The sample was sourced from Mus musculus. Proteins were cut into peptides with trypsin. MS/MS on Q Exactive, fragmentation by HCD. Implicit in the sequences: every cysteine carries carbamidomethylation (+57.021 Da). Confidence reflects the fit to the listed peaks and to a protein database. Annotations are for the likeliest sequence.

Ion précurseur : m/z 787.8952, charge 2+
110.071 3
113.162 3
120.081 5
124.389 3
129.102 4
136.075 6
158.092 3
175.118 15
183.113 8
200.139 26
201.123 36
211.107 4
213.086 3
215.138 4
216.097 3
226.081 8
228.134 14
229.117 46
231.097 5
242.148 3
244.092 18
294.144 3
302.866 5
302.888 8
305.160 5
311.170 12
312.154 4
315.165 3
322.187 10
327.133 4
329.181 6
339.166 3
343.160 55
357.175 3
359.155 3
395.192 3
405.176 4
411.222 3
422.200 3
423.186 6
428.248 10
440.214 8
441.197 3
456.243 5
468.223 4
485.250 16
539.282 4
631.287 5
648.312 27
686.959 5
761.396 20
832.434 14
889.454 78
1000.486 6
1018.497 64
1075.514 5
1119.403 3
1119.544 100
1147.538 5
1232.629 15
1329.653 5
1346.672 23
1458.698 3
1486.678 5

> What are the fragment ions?
175.118,y1 +R
322.187,y2 +F
485.250,y3 +Y
648.312,y4 +Y
761.396,y5 +I
832.434,y6 +A
889.454,y7 +G
1018.497,y8 +E
1119.544,y9 +T
1232.629,y10 +L
1346.672,y11 +N
229.117,b2 +VE
343.160,b3 +N
456.243,b4 +L
158.092,y1-NH3
305.160,y2-NH3
468.223,y3-NH3
631.287,y4-NH3
1000.486,y8-H2O
1329.653,y11-NH3
1458.698,y12-NH3
211.107,b2-H2O
539.282,b5-H2O
201.123,a2
315.165,a3
428.248,a4
200.139,internal NL-CO
213.086,internal TE-H2O
215.138,internal LT
216.097,internal EN-CO
226.081,internal EN-H2O
228.134,internal NL
231.097,internal TE
242.148,internal GAI
244.092,internal EN
311.170,internal NLT-H2O
327.133,internal YY
329.181,internal NLT
339.166,internal ENL-H2O
357.175,internal ENL
359.155,internal TEGA
440.214,internal IYY
120.081,imm(F)
136.075,imm(Y)

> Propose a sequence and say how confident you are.
VENLTEGAIYYFR (99%)

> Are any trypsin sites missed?
None were missed.

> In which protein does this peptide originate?
Titin (Ttn, A2ASS6), residues 25965 to 25977.